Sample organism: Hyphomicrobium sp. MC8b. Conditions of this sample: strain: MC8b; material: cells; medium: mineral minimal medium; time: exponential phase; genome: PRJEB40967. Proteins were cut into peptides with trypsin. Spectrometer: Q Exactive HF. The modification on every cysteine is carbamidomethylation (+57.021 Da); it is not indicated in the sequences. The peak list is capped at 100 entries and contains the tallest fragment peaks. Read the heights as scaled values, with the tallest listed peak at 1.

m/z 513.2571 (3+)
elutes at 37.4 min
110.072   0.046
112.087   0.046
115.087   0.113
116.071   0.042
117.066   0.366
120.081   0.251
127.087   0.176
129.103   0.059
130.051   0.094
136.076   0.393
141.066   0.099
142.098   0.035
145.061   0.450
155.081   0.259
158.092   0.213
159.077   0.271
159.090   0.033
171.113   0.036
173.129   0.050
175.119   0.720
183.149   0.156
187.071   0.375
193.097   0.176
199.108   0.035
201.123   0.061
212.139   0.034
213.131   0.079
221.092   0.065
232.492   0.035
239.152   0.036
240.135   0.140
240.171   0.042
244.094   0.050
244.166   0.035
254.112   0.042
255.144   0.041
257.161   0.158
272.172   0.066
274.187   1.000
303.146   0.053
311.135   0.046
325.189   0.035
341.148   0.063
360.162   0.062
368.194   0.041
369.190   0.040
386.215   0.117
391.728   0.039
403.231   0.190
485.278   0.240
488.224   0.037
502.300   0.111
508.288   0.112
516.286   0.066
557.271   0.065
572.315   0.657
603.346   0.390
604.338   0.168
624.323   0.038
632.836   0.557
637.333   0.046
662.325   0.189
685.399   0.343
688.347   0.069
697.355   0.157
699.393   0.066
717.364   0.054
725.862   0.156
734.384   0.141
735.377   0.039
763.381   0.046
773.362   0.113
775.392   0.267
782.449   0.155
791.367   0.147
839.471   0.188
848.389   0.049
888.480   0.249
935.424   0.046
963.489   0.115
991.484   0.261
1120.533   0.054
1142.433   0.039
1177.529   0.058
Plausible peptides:
1. SGT[+27.9949]GYRLGDTVEVR, 0.90
Chemical formula: C64H104N20O24
Calculated mass: 1536.7532 Da
Precursor error: -2.4 ppm
Matched intensity: 56%
Backbone bonds with an ion: 10 of 13
Protein match: Ribonuclease R (rnr, A0A1I7N129)
Observed mass: 1536.749 Da
Order not shown by the fragments: G4-R6, G8-D9
Peak annotations:
y1 175.119
y2 274.187
y3 403.231
y4 502.300
y5 603.346
y7 775.392
y8 888.480
y11(2+) 632.836
y12(2+) 697.355
y13(2+) 725.862
b2 145.061
b7 763.381
b9 935.424
y1-17 158.092
y2-17 257.161
y4-17 485.278
y11-17(2+) 624.323
y12-18(2+) 688.347
y13-17(2+) 717.364
a2 117.066
a7 735.377
GT[+27.9949]-28 internal 159.077
LG internal 171.113
TV-28 internal 173.129
GT[+27.9949] internal 187.071
GY-28 internal 193.097
TV internal 201.123
GY internal 221.092
GT[+27.9949]G internal 244.094
imm(R-17) 112.087
imm(Y) 136.076